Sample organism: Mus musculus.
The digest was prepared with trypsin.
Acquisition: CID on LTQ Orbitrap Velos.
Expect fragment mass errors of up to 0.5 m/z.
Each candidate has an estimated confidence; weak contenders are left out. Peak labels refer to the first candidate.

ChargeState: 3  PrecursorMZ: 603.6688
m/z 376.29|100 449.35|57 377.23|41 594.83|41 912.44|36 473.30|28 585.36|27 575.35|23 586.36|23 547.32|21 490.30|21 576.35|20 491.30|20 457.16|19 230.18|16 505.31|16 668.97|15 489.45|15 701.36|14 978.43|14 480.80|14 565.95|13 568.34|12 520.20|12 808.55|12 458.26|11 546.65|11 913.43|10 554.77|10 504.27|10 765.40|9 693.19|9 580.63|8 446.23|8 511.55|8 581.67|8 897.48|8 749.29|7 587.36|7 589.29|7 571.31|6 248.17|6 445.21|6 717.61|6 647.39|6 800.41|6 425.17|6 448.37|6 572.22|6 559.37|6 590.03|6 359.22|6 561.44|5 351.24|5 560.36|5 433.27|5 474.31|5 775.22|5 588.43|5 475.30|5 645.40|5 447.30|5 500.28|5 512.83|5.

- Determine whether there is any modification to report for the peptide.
  Yes, it is modified: a TMT 6/10/11-plex tag on the N-terminus, N-ethylmaleimide on C9 and a TMT 6/10/11-plex tag on K11.

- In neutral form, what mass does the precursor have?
  Neutral mass = 3 × (m/z − 1.00728) = 1807.985 Da.

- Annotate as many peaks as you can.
  y3++ at 351.24, y1-NH3 at 359.22, y1 at 376.29, y5++ at 449.35, b6++ at 457.16, y2 at 473.30, y2 13C at 474.31, b7++ at 505.31, b8++ at 554.77, b9++ at 668.97, y3 at 701.36, b5 at 765.40, y4 at 800.41, y5 at 897.48, b6 at 912.44, b6 13C at 913.43

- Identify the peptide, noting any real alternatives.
  [TMT6plex]-YIMAGFPVC[Nethylmaleimide]PK[TMT6plex]
Estimated probability: 0.99

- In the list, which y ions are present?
  y1, y2, y3, y4 and y5.

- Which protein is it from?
  2',5'-phosphodiesterase 12 (Pde12, Q3TIU4), residues 171 to 181.

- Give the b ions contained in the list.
  b5, b6, b7, b8 and b9.